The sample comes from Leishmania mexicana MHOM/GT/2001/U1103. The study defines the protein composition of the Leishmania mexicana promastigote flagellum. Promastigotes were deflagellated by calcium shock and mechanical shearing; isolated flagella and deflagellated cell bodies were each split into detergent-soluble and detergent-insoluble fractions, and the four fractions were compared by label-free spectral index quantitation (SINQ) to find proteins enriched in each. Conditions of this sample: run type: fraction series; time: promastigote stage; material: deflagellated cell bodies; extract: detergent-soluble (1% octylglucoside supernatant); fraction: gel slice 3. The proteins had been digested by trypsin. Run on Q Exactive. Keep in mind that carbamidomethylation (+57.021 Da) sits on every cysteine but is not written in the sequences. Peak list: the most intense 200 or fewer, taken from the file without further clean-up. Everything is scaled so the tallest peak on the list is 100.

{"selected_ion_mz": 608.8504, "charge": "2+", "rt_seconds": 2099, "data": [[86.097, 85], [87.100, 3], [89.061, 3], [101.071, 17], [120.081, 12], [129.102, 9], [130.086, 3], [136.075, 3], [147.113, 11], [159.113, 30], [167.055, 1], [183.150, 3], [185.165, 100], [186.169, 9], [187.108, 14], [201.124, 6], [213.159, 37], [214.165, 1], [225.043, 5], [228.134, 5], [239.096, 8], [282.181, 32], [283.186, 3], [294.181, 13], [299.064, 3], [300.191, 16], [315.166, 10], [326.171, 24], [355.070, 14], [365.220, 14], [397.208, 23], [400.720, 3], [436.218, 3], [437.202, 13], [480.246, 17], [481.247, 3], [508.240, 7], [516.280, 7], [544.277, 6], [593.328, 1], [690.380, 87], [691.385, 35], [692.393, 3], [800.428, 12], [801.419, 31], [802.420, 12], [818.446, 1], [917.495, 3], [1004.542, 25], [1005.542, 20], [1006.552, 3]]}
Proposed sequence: VLSVQPLDAFK
Certainty: 0.99
Calculated monoisotopic mass: 1215.6863 Da | Mass error: -0.1 ppm | Intensity explained: 91% | Bond coverage: 9 of 10 | From protein: Dipeptidyl peptidase 3 (LMXM_05_0960, E9AKK2) | Location: 67-77 | Organism: Leishmania mexicana | Residues whose order the peaks leave open: V1-L2
Peak assignments:
86.10: imm(L/I)
87.10: imm(L/I) 13C
101.07: imm(Q)
120.08: imm(F)
129.10: y(1)-18
130.09: y(1)-17
147.11: y(1)
159.11: SV-28 internal
185.17: a(2)
186.17: a(2) 13C
187.11: SV internal
201.12: LS internal
213.16: b(2)
214.17: b(2) 13C
228.13: VQ internal
282.18: b(3)-18
283.19: b(3)-18 13C
294.18: y(2)
300.19: b(3)
315.17: SVQ internal
326.17: PLD internal
365.22: y(3)
397.21: PLDA internal
400.72: y(7)-18^2
480.25: y(4)
481.25: y(4) 13C
544.28: PLDAF internal
593.33: y(5)
690.38: y(6)
691.39: y(6) 13C
692.39: y(6) 13C2
800.43: y(7)-18
801.42: y(7)-17
802.42: y(7)-17 13C
818.45: y(7)
1004.54: y(9)
1005.54: y(9) 13C
1006.55: y(9) 13C2